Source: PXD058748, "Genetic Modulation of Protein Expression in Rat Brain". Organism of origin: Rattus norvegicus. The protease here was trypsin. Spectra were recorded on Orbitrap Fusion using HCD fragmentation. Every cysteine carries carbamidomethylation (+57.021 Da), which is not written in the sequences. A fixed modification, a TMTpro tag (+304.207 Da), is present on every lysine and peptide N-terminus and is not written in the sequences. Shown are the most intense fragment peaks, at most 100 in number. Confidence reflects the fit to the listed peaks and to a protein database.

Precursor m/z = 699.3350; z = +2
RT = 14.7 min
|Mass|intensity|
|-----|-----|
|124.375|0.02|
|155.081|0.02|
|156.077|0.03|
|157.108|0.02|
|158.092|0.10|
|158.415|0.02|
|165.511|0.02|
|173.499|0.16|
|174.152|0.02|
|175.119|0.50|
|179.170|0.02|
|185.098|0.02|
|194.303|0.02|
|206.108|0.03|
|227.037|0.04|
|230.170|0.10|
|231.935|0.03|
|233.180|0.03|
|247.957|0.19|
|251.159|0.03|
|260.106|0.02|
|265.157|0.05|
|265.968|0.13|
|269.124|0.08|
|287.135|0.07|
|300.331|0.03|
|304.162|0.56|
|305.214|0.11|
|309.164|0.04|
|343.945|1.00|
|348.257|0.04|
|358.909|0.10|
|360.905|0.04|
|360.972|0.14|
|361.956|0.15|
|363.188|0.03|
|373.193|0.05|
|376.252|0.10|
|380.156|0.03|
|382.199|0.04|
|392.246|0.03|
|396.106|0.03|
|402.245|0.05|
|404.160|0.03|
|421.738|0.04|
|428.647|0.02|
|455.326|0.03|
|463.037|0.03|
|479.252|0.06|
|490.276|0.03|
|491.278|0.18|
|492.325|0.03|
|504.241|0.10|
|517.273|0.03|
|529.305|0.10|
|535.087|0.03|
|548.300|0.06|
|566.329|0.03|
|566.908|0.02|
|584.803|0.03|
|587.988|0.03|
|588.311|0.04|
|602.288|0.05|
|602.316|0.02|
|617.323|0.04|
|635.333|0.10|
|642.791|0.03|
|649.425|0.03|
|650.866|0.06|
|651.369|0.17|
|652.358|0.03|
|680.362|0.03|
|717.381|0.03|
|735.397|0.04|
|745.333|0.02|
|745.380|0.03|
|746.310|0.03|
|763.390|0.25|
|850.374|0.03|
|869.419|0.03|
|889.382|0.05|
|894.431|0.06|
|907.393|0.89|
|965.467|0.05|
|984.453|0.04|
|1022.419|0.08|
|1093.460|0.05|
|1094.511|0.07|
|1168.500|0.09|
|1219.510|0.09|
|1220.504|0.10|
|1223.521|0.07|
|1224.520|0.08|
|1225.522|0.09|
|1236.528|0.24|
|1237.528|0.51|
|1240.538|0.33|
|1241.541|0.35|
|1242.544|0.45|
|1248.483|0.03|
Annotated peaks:
175.12: y_1
304.16: y_2
504.24: y_4
850.37: y_7
907.39: y_8
1022.42: y_9
376.25: b_1
491.28: b_2
548.30: b_3
635.33: b_4
763.39: b_5
894.43: b_6
965.47: b_7
1094.51: b_8
157.11: y_1-H2O
158.09: y_1-NH3
287.14: y_2-NH3
745.33: y_6-H2O
746.31: y_6-NH3
889.38: y_8-H2O
617.32: b_4-H2O
745.38: b_5-H2O
348.26: a_1
735.40: a_5
404.16: int GSQM
305.21: whole tag
Peptide: ADGSQMAEER (near certain, 99%)
Modifications: only the fixed ones; Molecular formula: C49[13C]7H93N15[15N]2O22S; Precursor error: -1.6 ppm; Matched intensity: 36%; Protein: N-alpha-acetyltransferase 35, NatC auxiliary subunit (Naa35, Q6DKG0); Position in protein: 540-549; Taxon: Rattus norvegicus; Neutral mass: 1396.655 Da; Order taken from the database: none